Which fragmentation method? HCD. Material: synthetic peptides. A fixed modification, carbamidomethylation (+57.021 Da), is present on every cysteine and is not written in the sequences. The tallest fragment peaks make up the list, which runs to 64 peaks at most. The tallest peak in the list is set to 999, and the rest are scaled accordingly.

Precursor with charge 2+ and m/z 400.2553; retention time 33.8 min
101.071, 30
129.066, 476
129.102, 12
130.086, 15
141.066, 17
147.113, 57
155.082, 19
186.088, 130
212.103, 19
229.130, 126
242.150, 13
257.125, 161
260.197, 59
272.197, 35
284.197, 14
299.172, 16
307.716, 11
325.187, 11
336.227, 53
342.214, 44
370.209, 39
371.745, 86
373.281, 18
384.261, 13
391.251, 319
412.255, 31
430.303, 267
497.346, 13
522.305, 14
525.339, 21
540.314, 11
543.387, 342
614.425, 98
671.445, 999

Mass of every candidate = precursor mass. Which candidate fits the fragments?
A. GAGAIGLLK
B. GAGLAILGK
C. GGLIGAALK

Candidate A, GAGAIGLLK. Matching the b and y ions to the spectrum gives 16 for A, 11 for B and 4 for C.

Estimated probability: 99%
Annotation: 101.071 a2 | 129.066 b2 | 129.102 y1-H2O | 130.086 y1-NH3 | 147.113 y1 | 186.088 b3 | 229.130 a4 | 242.150 internal GAI | 257.125 b4 | 260.197 y2 | 272.197 y5^2 | 284.197 internal IGL | 299.172 internal GAIG | 307.716 y6^2 | 336.227 y7^2 | 342.214 a5 | 370.209 b5 | 371.745 y8^2 | 373.281 y3 | 391.251 precursor-H2O^2 | 430.303 y4 | 522.305 b7-H2O | 540.314 b7 | 543.387 y5 | 614.425 y6 | 671.445 y7